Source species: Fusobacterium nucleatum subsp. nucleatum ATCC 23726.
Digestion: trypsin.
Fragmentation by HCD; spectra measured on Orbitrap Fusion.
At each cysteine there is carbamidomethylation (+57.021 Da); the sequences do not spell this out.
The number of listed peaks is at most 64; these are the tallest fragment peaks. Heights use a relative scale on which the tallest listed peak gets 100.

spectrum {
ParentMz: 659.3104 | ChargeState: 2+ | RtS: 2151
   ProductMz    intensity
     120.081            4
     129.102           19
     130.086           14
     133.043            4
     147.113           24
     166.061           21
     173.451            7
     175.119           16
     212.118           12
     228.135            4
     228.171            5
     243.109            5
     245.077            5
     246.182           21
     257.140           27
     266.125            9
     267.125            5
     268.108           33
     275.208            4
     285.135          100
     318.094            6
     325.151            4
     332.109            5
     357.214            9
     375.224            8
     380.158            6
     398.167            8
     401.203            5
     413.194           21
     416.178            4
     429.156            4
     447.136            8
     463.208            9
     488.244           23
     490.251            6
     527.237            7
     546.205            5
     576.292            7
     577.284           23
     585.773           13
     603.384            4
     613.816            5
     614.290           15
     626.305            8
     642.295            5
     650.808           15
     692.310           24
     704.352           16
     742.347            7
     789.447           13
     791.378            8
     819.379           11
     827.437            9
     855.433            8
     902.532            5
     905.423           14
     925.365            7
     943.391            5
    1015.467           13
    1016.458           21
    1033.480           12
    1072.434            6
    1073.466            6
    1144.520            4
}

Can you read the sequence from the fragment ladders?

A precursor at m/z 659.3104 with charge 2+ means a neutral mass of 1316.606 Da.

y ladder as read from the C-terminus, with water plus a proton (19.018) as the base:
y1 147.113: +128.095 = K
y2 246.182: +99.069 = V
y3 375.224: +129.042 = E
y4 490.251: +115.027 = D
y5 577.284: +87.033 = S
y6 692.310: +115.026 = perhaps D
y7 791.378: +99.068 = V
y8 905.423: +114.045 = N
y9 1033.480: +128.057 = Q
Remainder from the last y ion to MH+: 284.13 = a gap that may be F + H (this step gives no order)

b-ion series, N-terminus onward, starting at 1.007 (a proton):
b2 285.135: +284.128 = a gap that may be F + H (this step gives no order)
b3 413.194: +128.059 = Q
b4 527.237: +114.043 = N
b5 626.305: +99.068 = V
b? 943.391: +317.086 = a gap that this step does not resolve
b? 1072.434: +129.043 = E
End of the b ladder to MH+ - H2O: 227.17 = a gap that may be K + V (this step gives no order)

Sequence with mass gaps: <gap 284.128>QNV<gap 115.026>SDEVK.

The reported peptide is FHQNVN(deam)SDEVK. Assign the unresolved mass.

284.128 Da is FH, whose residues add up to 284.127.
115.026 Da is N(deam), whose residues add up to 115.027.
Its calculated mass is 1316.600 Da, and the precursor gives 1316.606.

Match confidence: secure, 99%
Peaks accounted for: 120.081 -> F immonium, 129.102 -> y1-H2O+, 130.086 -> y1-NH3+, 147.113 -> y1+, 228.171 -> y2-H2O+, 243.109 -> int(QN), 245.077 -> int(DE), 246.182 -> y2+, 257.140 -> a2+, 266.125 -> int(HQ), 267.125 -> b2-H2O+, 285.135 -> b2+, 318.094 -> int(N(deam)SD), 332.109 -> int(SDE), 357.214 -> y3-H2O+, 375.224 -> y3+, 413.194 -> b3+, 416.178 -> int(NVN(deam)S), 447.136 -> int(N(deam)SDE), 490.251 -> y4+, 527.237 -> b4+, 577.284 -> y5+, 585.773 -> y10++, 626.305 -> b5+, 692.310 -> y6+, 791.378 -> y7+, 905.423 -> y8+, 943.391 -> b8+, 1015.467 -> y9-H2O+, 1016.458 -> y9-NH3+, 1033.480 -> y9+, 1072.434 -> b9+